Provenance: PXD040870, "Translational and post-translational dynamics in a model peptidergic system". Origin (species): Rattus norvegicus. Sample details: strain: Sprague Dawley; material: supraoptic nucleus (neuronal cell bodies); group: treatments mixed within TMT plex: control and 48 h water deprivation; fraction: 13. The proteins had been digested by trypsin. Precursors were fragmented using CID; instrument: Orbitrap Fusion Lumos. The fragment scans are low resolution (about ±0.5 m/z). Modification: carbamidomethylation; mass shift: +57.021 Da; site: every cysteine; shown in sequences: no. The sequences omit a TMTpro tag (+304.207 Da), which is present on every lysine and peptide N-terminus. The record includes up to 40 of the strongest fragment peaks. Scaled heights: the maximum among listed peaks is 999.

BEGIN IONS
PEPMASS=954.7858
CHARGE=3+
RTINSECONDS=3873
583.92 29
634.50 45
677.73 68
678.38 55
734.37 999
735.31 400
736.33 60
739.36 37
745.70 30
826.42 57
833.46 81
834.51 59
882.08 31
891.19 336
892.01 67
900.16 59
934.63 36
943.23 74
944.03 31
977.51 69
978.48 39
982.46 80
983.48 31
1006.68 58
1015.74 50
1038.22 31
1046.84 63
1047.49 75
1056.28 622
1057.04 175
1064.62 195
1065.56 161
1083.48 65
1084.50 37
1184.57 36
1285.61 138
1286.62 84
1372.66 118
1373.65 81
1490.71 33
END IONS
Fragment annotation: {"y8": 734.37, "y8 isotope": 735.31, "y9": 833.46, "b15(2+)": 900.16, "b16-H2O(2+)": 934.63, "y11": 977.51, "y11 isotope": 978.48, "b7": 982.46, "b7 isotope": 983.48, "b18-H2O(2+)": 1006.68, "y12-NH3": 1047.49, "b19-H2O(2+)": 1056.28, "y12": 1064.62, "b8": 1083.48, "b9": 1184.57, "b10": 1285.61, "b10 isotope": 1286.62, "b11": 1372.66, "b11 isotope": 1373.65, "y16": 1490.71}
Putative IDs:
  SSSEESATTTSPESISGSVPSSGSSGR	0.90
Calculated mass: 2861.3335 Da
Share of listed intensity explained: 69%
Cleavages seen: 9 of 26
From protein: UV excision repair protein RAD23 (Rad23a, A6IY71)
Organism: Rattus norvegicus
Order taken from the database: S1-A7, P12-I15, G17-S18, P20-R27